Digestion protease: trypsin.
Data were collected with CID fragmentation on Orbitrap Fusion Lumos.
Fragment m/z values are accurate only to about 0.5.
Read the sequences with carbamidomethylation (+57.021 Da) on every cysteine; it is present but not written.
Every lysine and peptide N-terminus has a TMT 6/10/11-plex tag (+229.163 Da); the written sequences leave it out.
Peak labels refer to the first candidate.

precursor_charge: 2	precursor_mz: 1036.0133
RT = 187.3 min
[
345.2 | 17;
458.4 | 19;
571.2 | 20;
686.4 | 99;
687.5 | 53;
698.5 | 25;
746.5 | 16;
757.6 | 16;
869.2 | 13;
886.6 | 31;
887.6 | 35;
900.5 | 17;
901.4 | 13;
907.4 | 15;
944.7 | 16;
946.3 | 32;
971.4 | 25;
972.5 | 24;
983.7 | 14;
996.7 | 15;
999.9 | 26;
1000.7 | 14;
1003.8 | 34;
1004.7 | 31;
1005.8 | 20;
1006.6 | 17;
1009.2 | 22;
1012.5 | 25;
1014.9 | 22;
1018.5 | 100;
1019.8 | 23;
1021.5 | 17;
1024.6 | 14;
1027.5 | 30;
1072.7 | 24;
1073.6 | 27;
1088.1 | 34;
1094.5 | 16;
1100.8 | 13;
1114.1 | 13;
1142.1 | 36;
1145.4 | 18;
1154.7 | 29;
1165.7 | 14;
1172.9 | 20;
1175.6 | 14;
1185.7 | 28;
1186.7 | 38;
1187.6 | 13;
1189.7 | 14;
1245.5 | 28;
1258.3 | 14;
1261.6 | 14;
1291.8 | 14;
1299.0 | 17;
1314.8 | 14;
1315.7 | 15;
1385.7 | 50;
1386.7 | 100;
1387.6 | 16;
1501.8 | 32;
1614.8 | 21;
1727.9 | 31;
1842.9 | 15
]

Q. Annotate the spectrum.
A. y6 (698.5) | y8 +MA (900.5) | y9 +A (971.4) | y10 +T (1072.7) | y11 +L (1185.7) | y12 +E (1314.8) | y13 +A (1385.7) | b1 +D (345.2) | b2 +L (458.4) | b3 +L (571.2) | b4 +D (686.4) | b5 +A (757.6) | b6 +E (886.6) | b8 +LT (1100.8) | b4 isotope (687.5)

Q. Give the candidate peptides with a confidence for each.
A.
  DLLDAELTAMAGESYSR - confident

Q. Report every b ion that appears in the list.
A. b1, b2, b3, b4, b5, b6 and b8.

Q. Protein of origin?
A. Serine/threonine-protein kinase mTOR (MTOR, P42345), residues 1569 to 1585.

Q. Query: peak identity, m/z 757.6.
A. The identity of the m/z 757.6 peak is b5: the first 5 residues (DLLDA), charge 1+.

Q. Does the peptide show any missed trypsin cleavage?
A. Missed sites: 0.